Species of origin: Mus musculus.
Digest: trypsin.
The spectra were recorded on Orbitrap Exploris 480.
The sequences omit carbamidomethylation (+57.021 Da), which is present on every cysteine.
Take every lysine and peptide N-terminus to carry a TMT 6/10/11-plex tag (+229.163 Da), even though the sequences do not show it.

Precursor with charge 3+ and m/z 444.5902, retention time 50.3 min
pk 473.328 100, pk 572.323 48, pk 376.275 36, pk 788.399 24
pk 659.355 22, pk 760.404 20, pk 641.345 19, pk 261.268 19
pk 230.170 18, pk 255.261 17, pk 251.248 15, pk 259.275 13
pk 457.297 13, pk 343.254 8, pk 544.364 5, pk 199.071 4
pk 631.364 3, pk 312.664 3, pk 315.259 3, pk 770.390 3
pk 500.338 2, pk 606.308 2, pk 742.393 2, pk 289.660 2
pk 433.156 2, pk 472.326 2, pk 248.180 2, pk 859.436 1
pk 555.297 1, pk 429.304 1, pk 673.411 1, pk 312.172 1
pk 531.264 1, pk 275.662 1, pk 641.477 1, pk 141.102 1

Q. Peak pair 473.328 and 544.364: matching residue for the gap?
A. The spacing comes out at 71.036. That corresponds to alanine (A), residue mass 71.037.

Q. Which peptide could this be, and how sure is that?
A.
* LNDSQ[+0.9840]APK, secure

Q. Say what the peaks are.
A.
230.170,cleaved tag
315.259,a1
343.254,b1
376.275,y1
429.304,a2
457.297,b2
473.328,y2
544.364,y3
555.297,b3-17
572.323,b3
631.364,a4
641.345,b4-18
659.355,b4
673.411,y4
760.404,a5
770.390,b5-18
788.399,b5
859.436,b6

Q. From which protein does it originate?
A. Immunoglobulin G-binding protein A (spa, P38507, Staphylococcus aureus), residues 85 to 92.